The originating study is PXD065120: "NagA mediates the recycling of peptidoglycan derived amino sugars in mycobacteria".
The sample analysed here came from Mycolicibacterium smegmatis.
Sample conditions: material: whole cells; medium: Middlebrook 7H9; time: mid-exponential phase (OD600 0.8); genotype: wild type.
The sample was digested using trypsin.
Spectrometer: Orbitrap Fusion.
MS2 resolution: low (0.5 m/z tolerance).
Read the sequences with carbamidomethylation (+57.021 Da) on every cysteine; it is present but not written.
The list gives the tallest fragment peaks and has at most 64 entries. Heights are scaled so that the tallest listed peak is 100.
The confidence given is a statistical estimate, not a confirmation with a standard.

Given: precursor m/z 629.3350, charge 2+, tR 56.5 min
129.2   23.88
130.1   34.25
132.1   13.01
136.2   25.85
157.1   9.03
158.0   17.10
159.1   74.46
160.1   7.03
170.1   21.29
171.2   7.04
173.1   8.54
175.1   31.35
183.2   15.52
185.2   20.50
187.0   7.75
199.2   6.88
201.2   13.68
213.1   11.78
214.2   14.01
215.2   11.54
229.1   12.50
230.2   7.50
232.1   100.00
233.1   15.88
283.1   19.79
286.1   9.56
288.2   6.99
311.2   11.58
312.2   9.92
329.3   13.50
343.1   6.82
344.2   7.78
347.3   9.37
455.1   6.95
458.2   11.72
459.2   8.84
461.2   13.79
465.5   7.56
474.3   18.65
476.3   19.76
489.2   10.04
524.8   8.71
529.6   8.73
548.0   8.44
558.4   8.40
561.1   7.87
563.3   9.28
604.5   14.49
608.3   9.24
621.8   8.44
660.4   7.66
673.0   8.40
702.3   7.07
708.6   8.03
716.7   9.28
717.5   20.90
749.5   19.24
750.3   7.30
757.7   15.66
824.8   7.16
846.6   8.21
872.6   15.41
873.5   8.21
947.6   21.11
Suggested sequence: YFTELKFPGR (prob. 99%)
Modifications: none
Molecular formula: C61H88N14O15
Error: +0.1 ppm
Intensity explained: 30%
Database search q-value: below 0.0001
Source protein: Thioesterase superfamily protein (MSMEG_0128, A0QNQ6)
Measured neutral mass: 1256.655 Da
Order taken from the database: none
Annotated peaks: 175.1 -> y1, 232.1 -> y2, 329.3 -> y3, 476.3 -> y4, 604.5 -> y5, 717.5 -> y6, 846.6 -> y7, 947.6 -> y8, 474.3 -> y8^2, 548.0 -> y9^2, 311.2 -> b2, 214.2 -> y2-H2O